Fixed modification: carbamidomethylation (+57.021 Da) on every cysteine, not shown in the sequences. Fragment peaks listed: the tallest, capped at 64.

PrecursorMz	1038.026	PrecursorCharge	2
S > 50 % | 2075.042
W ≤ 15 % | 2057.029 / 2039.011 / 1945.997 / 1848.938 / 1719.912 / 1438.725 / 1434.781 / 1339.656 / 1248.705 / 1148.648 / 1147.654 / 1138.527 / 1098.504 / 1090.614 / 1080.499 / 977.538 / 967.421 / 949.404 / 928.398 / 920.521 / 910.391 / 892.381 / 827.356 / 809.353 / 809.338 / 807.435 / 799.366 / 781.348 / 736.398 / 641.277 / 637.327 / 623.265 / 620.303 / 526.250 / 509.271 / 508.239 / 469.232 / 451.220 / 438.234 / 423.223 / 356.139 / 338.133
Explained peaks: [(338.133, "b3-H2O+"), (356.139, "b3+"), (438.234, "y3+"), (451.220, "b4-H2O+"), (469.232, "b4+"), (508.239, "b5-H2O+"), (509.271, "y4+"), (526.250, "b5+"), (620.303, "y5-NH3+"), (623.265, "b6-H2O+"), (637.327, "y5+"), (641.277, "b6+"), (736.398, "y6+"), (799.366, "a7+"), (807.435, "y7+"), (809.353, "b7-H2O+"), (827.356, "b7+"), (910.391, "b8-H2O+"), (920.521, "y8+"), (928.398, "b8+"), (967.421, "b9-H2O+"), (977.538, "y9+"), (1080.499, "b10-H2O+"), (1090.614, "y10+"), (1098.504, "b10+"), (1147.654, "y11+"), (1148.648, "y11+ isotope"), (1248.705, "y12+"), (1339.656, "b13+"), (1434.781, "y13+"), (1438.725, "b14+"), (1719.912, "y16+"), (1848.938, "y17+"), (1945.997, "y18+"), (2075.042, "prec+")]
Interpretation: EPELGDWTGLGLAVQAYQK
Est. probability: 0.99
Formula: C94H143N23O30 | Calculated monoisotopic mass: 2074.0371 Da | Intensity explained: 89% | Species: Caulobacter vibrioides | Precursor neutral mass: 2074.037 Da

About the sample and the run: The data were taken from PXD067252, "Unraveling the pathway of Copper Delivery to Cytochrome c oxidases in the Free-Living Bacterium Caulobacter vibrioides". The sample material stems from Caulobacter vibrioides NA1000. Recorded for this sample: strain: NA1000; material: whole cells. Proteins were proteolysed with trypsin. Data were collected on timsTOF Pro.